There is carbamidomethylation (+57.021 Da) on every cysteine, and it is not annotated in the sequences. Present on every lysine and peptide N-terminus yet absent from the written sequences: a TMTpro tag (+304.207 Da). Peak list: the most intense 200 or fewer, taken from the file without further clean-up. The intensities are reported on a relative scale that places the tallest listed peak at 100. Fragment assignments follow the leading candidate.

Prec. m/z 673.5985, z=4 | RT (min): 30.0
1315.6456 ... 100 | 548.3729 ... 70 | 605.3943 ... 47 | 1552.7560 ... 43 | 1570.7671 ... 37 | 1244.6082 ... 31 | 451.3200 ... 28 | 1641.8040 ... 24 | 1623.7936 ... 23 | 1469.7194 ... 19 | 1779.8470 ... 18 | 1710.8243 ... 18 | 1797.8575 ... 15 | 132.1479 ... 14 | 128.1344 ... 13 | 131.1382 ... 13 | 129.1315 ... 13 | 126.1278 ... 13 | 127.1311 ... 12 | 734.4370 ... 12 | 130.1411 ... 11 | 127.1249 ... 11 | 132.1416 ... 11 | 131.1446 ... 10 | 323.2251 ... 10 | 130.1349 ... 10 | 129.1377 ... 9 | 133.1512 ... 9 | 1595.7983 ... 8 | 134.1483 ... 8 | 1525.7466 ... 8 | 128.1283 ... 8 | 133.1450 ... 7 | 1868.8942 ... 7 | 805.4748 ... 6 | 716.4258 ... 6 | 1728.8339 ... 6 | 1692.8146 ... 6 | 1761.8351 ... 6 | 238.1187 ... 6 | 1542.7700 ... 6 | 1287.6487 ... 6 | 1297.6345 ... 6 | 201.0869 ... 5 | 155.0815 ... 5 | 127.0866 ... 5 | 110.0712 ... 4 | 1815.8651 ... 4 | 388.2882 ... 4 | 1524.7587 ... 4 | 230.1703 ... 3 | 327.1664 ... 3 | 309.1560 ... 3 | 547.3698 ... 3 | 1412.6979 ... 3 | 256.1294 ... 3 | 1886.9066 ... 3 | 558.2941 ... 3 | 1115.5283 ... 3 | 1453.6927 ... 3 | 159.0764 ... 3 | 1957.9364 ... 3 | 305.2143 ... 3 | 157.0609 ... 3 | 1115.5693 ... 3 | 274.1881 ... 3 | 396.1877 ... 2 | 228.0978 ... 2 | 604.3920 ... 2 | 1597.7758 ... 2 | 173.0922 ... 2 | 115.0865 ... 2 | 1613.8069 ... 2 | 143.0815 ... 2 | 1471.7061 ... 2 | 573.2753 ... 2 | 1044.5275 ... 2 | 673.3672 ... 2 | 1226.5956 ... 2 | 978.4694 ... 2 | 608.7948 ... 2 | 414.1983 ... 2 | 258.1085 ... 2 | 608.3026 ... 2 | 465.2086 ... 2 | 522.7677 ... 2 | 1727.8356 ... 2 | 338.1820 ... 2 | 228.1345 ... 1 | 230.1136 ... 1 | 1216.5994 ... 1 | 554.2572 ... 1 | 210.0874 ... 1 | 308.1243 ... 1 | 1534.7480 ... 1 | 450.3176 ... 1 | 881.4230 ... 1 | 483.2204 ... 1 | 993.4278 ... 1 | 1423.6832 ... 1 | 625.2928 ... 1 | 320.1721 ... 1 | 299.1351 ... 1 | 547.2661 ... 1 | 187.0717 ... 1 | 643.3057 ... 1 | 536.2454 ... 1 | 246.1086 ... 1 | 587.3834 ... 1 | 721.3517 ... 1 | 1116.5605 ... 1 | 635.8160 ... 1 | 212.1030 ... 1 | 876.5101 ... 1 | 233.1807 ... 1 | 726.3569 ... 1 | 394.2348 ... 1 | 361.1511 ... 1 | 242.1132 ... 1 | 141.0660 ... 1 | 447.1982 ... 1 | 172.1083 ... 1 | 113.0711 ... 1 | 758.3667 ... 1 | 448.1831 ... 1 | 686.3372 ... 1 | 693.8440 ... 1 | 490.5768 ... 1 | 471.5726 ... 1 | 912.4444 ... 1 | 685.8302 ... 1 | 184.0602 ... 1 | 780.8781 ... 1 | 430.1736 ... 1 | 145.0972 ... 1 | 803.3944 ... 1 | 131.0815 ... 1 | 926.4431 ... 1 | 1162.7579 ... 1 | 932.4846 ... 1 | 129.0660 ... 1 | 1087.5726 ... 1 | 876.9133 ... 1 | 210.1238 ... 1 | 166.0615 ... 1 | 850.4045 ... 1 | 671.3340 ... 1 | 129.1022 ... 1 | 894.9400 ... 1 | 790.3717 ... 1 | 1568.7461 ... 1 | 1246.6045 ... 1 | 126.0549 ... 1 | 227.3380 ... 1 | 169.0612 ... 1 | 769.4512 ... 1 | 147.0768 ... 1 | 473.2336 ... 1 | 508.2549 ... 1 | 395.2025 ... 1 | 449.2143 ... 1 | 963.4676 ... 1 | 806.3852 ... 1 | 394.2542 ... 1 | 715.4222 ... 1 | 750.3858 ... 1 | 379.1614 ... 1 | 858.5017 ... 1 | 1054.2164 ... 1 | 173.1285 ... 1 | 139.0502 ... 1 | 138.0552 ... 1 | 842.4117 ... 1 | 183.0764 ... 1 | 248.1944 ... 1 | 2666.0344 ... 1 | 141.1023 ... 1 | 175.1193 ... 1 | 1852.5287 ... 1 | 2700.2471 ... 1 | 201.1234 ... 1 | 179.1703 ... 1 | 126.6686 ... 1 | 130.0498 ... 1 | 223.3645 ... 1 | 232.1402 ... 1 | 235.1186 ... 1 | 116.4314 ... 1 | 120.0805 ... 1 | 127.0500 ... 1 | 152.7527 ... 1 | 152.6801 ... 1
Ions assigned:
imm H: 110.0712
AA-CO internal: 115.0865
reporter: 126.1278
PG-CO internal: 127.0866
reporter: 127.1249
reporter: 127.1311
reporter: 128.1283
reporter: 128.1344
reporter: 129.1315
reporter: 129.1377
reporter: 130.1349
reporter: 130.1411
GT-CO internal: 131.0815
reporter: 131.1382
reporter: 131.1446
reporter: 132.1416
reporter: 132.1479
reporter: 133.1450
reporter: 133.1512
reporter: 134.1483
GT-H2O internal: 141.0660
AA internal: 143.0815
TA-CO internal: 145.0972
PG internal: 155.0815
GT internal: 159.0764
EG-H2O internal: 169.0612
TA internal: 173.0922
EA-H2O internal: 183.0764
EG internal: 187.0717
EA internal: 201.0869
GTA-H2O internal: 212.1030
ASS-H2O internal: 228.0978
GTA internal: 230.1136
PGT-H2O internal: 238.1187
ASS internal: 246.1086
PGT internal: 256.1294
AEG internal: 258.1085
intact tag: 305.2143
APGT internal: 327.1664
y5-H2O++: 394.2348
PGTAS internal: 414.1983
y1: 451.3200
b7++: 522.7677
y2: 548.3729
y3-H2O: 587.3834
y3: 605.3943
y4-H2O: 716.4258
b12-H2O++: 726.3569
y4: 734.4370
y5: 805.4748
y6-H2O: 858.5017
y6: 876.5101
b7: 1044.5275
a8: 1087.5726
b8: 1115.5693
b9-H2O: 1226.5956
b9: 1244.6082
a10: 1287.6487
b10-H2O: 1297.6345
b10: 1315.6456
b11: 1412.6979
b12: 1469.7194
a13: 1542.7700
b13-H2O: 1552.7560
b13: 1570.7671
a14: 1613.8069
b14-H2O: 1623.7936
b14: 1641.8040
b15-H2O: 1710.8243
b15: 1728.8339
b16-H2O: 1797.8575
b16: 1815.8651
b17-H2O: 1868.8942
b17: 1886.9066
b18: 1957.9364
Ranking:
1. VTHGSEEAEAPGTASSAAEGPK (confidence 0.99)
Chemical formula: C101[13C]14H185N27[15N]4O42; Calculated monoisotopic mass: 2690.3644 Da; Precursor error: +0.2 ppm; Explained intensity: 81%; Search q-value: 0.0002; Neutral mass: 2690.365 Da; Stretches of unproven order: V1-E7

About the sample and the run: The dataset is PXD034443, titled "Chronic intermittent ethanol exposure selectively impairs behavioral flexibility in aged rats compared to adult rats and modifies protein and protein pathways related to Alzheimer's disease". organism=Rattus norvegicus. Experimental condition: material: hippocampus; time: young adult (8 weeks old at start); tmt mix: ethanol gavage and water gavage rats; fraction: 11. Digestion was done with trypsin. Instrument used: Q Exactive HF.